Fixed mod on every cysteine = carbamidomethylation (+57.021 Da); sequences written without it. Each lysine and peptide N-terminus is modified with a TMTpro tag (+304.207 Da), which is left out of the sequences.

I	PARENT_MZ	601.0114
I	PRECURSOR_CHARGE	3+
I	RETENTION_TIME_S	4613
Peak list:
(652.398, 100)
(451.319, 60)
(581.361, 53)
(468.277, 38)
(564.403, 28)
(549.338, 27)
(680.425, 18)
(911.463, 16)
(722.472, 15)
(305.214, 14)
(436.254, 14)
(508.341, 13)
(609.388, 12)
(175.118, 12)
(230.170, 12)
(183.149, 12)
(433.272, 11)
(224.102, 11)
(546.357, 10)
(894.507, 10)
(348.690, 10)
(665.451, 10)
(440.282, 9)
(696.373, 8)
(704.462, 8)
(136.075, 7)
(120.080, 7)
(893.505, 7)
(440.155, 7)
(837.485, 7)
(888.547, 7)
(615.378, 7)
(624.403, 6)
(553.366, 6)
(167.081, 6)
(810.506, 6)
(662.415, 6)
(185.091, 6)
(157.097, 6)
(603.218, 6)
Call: MIM[Oxidation]TNPIATGK
Reliability: 99%
Calculated mass: 1800.0135 Da
Bond coverage: 8 of 10
Peak annotations:
whole tag: 305.214
b1: 436.254
y1: 451.319
y2: 508.341
b2: 549.338
y3: 609.388
y4-H2O: 662.415
y4: 680.425
b3: 696.373
b5: 911.463
Likely co-fragmented peptide: YLAPSGPSGTLK, charge 3, m/z 600.36; its peaks: y2 564.403, b2 581.361, b3 652.398, y3 665.451, y4 722.472, b6 893.505

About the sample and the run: Species of origin: Mus musculus. The sample: material: chondrocytes; extract: total protein (unenriched); fraction: 04. Proteolysis: trypsin. The instrument in this experiment was Orbitrap Fusion Lumos.